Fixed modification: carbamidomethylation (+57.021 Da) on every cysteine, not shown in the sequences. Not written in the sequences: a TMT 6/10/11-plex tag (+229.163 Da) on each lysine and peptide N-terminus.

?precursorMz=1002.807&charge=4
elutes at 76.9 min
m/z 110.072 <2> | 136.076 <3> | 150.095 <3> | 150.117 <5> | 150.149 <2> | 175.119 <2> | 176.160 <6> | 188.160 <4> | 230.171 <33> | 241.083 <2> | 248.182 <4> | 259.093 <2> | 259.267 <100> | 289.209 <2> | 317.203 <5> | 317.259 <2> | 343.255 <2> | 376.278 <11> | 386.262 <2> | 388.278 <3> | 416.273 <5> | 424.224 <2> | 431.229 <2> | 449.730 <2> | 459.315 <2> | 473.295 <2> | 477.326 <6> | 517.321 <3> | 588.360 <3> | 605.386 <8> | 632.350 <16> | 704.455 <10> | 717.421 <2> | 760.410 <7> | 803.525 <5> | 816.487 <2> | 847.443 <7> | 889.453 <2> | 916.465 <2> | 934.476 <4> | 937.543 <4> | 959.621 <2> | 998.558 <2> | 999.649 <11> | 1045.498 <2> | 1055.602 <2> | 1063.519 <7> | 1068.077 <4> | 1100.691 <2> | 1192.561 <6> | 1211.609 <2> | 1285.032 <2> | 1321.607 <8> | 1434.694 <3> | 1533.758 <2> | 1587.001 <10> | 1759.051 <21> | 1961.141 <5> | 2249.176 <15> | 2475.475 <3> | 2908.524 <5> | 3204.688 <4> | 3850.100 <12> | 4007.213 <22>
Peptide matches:
- SVTDQSSEEEIVMIKN(deam)GDKETPVVVQTK, probability 98%
Mods: deamidation on N16 | Molecular formula: C162[13C]16H299N37[15N]4O59S | Intensity explained: 53% | Source protein: Stage III sporulation protein AG (spoIIIAG, P49784) | Protein's organism: Bacillus subtilis | Observed mass: 4007.199 Da | Stretches of unproven order: M13-K15, G17-D18, K19-E20, P22-V23
Ions assigned:
ion	m/z
y1	376.278
y2	477.326
y3	605.386
y4	704.455
y5	803.525
y7	999.649
y8	1100.691
y10	1587.001
y12	1759.051
y13^2+	937.543
y16	2475.475
b1	317.203
b2	416.273
b3	517.321
b4	632.350
b5	760.410
b6	847.443
b7	934.476
b8	1063.519
b9	1192.561
b10	1321.607
b11	1434.694
b12	1533.758
b15^2+	1068.077
b18^2+	1211.609
b20	2908.524
y2-H2O	459.315
y3-NH3	588.360
b7-H2O	916.465
b8-H2O	1045.498
a1	289.209
a2	388.278
precursor-NH3^4+	998.558
internal-EE-H2O	241.083
internal-EE	259.093
internal-KN(deam)	473.295
internal-MIKN(deam)	717.421
tag ion	230.171

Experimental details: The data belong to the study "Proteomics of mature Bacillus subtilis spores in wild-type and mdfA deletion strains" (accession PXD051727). organism=Bacillus subtilis PY79. Experimental condition: strain: PY79; material: mature spores; extract: high pH reversed-phase peptide fraction; fraction: 3. The digesting enzyme was trypsin. The spectra were recorded on Orbitrap Fusion.